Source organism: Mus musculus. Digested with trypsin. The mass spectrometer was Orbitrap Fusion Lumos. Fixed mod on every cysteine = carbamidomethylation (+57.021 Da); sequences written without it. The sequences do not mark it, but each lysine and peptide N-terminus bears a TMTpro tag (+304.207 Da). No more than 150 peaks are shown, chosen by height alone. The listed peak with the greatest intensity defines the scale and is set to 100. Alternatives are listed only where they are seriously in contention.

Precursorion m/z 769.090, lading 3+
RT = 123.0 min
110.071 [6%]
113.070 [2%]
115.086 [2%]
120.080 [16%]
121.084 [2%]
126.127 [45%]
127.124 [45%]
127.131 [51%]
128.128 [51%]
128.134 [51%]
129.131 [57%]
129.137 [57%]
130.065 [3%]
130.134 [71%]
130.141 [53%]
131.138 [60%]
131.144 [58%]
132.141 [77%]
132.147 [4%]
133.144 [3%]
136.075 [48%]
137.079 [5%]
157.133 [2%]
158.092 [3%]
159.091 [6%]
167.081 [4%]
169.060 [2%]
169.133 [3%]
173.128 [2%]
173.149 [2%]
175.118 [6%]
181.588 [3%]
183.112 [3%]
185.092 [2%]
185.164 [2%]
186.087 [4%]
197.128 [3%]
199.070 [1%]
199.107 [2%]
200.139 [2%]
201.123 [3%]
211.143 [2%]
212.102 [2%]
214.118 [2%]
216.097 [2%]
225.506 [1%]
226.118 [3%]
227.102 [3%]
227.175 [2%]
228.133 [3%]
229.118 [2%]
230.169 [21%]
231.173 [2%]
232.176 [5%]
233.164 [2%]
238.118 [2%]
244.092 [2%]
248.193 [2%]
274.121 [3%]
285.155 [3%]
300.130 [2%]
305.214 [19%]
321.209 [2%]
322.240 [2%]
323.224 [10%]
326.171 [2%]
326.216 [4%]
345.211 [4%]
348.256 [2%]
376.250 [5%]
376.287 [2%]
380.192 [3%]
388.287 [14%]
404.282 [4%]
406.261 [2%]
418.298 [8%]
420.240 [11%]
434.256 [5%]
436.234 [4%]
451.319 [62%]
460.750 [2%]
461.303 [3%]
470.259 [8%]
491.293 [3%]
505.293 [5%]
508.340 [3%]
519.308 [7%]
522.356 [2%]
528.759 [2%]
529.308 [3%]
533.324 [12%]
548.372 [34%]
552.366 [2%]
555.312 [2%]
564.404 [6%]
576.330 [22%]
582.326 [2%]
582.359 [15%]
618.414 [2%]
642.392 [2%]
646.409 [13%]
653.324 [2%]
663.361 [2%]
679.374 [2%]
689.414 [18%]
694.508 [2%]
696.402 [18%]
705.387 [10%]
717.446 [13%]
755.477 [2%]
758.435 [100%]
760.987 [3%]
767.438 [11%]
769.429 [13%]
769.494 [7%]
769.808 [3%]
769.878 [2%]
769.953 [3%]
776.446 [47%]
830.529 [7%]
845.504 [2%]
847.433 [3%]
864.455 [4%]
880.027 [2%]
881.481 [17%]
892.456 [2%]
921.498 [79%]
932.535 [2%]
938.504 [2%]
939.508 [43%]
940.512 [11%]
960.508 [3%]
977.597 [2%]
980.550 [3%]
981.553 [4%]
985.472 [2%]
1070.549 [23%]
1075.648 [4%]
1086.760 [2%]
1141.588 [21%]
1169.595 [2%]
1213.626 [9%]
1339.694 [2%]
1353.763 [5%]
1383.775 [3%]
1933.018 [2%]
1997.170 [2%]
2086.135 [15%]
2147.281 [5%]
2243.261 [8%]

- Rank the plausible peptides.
  EAALSYMAALVNANMK, very strong

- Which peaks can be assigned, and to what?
  - reporter ion, 126.13
- reporter ion, 127.12
- reporter ion, 127.13
- reporter ion, 128.13
- reporter ion, 128.13
- reporter ion, 129.13
- reporter ion, 129.14
- reporter ion, 130.13
- reporter ion, 130.14
- reporter ion, 131.14
- reporter ion, 131.14
- reporter ion, 132.14
- reporter ion, 132.15
- reporter ion, 133.14
- imm Y, 136.08
- imm Y M+1, 137.08
- internal NA-CO, 158.09
- internal LS-CO, 173.13
- internal LS-H2O, 183.11
- internal NA, 186.09
- internal LS, 201.12
- internal VN, 214.12
- internal MAA, 274.12
- internal VNA, 285.16
- internal NAN, 300.13
- whole tag, 305.21
- a(1), 406.26
- b(1), 434.26
- y(1), 451.32
- b(2), 505.29
- b(3), 576.33
- y(2), 582.36
- y(3)-NH3, 679.37
- b(4), 689.41
- y(3), 696.40
- b(5)-H2O, 758.44
- y(4), 767.44
- b(5), 776.45
- y(5)-NH3, 864.46
- y(5), 881.48
- b(6)-H2O, 921.50
- b(6), 939.51
- b(6) M+1, 940.51
- y(6), 980.55
- y(6) M+1, 981.55
- b(7), 1070.55
- b(8), 1141.59
Probable second peptide in the scan: DLLALFNSFKPK (3+, m/z 769.14): b(2) 533.32, y(2) 548.37, b(3) 646.41, b(4) 717.45, b(5) 830.53, b(6) 977.60